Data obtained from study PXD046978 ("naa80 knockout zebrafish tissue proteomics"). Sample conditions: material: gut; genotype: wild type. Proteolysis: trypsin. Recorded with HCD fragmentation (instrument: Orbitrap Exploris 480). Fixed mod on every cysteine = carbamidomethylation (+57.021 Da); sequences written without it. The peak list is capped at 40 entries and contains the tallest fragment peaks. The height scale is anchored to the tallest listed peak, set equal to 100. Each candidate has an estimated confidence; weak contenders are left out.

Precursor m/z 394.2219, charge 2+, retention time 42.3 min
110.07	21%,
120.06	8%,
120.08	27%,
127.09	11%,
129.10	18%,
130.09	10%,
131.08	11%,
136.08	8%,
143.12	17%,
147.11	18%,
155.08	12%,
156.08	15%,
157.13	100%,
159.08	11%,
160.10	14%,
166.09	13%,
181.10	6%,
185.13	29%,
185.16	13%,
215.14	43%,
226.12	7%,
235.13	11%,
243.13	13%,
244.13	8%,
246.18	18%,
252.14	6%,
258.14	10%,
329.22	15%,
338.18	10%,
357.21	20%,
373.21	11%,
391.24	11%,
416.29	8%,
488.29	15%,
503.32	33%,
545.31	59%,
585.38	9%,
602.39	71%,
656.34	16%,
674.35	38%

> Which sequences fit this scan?
LEGPPFK (0.99)

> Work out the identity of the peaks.
| m/z | ion |
|---|---|
| 120.08 | F immonium |
| 129.10 | y1-18 |
| 130.09 | y1-17 |
| 147.11 | y1 |
| 215.14 | a2 |
| 243.13 | b2 |
| 252.14 | internal GPP |
| 391.24 | y3 |
| 488.29 | y4 |
| 545.31 | y5 |
| 656.34 | y6-18 |
| 674.35 | y6 |

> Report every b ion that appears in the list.
b2.

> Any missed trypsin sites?
It has none.